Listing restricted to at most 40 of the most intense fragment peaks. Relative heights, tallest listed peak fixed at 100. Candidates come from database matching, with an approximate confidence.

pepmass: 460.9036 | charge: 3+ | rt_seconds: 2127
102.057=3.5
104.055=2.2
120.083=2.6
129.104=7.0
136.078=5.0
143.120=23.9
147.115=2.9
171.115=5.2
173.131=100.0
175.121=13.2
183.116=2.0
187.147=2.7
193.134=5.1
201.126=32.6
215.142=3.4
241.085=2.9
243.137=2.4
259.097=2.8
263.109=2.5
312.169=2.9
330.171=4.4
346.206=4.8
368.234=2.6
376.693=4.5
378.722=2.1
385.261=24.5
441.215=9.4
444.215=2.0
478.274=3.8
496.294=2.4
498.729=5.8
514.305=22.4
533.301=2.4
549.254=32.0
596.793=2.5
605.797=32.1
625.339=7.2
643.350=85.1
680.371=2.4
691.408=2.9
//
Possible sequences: {"GLITDEERYER": "high, 99%"}
Formula: C58H93N17O22
Cleavages seen: 7 of 10
Order not shown by the fragments: G1-L2, R8-E10
Identified fragments: imm. E = 102.057, imm. Y = 136.078, a2 = 143.120, b2 = 171.115, y1 = 175.121, y4^2 = 312.169, ITD internal = 330.171, y5^2 = 376.693, y6^2 = 441.215, y7^2 = 498.729, y8^2 = 549.254, y9-18^2 = 596.793, y9^2 = 605.797

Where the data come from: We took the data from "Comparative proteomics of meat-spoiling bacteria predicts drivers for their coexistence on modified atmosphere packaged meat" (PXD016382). Recorded for this sample: material: bacterial cells; medium: meat simulation medium; time: exponential growth phase. The proteins were cleaved with trypsin. Fragment spectra were generated by HCD and measured on Q Exactive HF-X.